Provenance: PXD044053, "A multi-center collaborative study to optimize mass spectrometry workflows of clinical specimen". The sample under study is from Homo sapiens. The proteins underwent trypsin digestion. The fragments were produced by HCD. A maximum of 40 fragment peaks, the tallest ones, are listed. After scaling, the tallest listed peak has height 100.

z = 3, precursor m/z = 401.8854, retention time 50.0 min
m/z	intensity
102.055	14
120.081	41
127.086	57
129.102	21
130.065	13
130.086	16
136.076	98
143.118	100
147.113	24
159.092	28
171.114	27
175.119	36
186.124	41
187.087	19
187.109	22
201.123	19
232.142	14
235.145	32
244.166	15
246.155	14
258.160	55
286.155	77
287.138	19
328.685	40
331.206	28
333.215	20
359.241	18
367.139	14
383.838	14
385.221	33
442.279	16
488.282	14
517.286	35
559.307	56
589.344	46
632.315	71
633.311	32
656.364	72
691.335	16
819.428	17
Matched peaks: y1 +K 147.113; y2 +K[Carboxymethyl] 333.215; y4 +PE 559.307; y5 +P 656.364; y5++ 328.685; y6 +Y 819.428; b2 +VW 286.155; b3 +V 385.221; y1-H2O 129.102; y1-NH3 130.086; a2 258.160; imm. E 102.055; imm. Y 136.076; imm. W 159.092
Hits:
  VWVYPPEK[Carboxymethyl]K, probability 0.75